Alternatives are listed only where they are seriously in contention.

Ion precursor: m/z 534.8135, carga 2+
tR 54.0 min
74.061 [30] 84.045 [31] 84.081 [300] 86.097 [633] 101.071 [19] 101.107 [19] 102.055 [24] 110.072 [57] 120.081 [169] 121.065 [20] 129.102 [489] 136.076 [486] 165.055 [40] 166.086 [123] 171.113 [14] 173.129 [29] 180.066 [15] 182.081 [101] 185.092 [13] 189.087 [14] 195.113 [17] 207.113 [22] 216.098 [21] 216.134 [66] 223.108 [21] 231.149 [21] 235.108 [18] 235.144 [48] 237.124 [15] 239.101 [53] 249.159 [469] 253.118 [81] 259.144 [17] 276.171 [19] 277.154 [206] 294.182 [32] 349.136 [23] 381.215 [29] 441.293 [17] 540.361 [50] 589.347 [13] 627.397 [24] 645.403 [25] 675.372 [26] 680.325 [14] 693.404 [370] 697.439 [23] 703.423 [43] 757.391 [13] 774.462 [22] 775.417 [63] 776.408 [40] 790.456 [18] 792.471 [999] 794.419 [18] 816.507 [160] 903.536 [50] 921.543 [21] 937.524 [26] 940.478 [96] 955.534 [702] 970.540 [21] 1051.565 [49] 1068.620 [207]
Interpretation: IYVGRVKSF [99%]
Modifications: none | Elemental formula: C51H81N13O12 | Explained intensity: 75% | Bond coverage: 7 of 8 | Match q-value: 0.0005 | From protein: Retinoblastoma-like protein 1 (RBL1, P28749) | Position in protein: 937-945
Ions assigned: 84.081 K-NH3 immonium | 86.097 L/I immonium | 101.107 K immonium | 120.081 F immonium | 136.076 Y immonium | 166.086 y1 | 216.134 internal KS | 235.108 y2-H2O | 249.159 a2 | 253.118 y2 | 259.144 b2-H2O | 277.154 b2 | 381.215 y3 | 441.293 internal GRVK | 589.347 b5 | 693.404 y6 | 774.462 y7-H2O | 792.471 y7 | 816.507 b7 | 903.536 b8 | 937.524 y8-H2O | 955.534 y8 | 1068.620 parent

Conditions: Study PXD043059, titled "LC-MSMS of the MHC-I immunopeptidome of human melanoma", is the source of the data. This sample is of Homo sapiens origin. Sample details: extract: MHC class I immunoprecipitated peptides. There was no protease digestion in this experiment. Instrument for these spectra: orbitrap.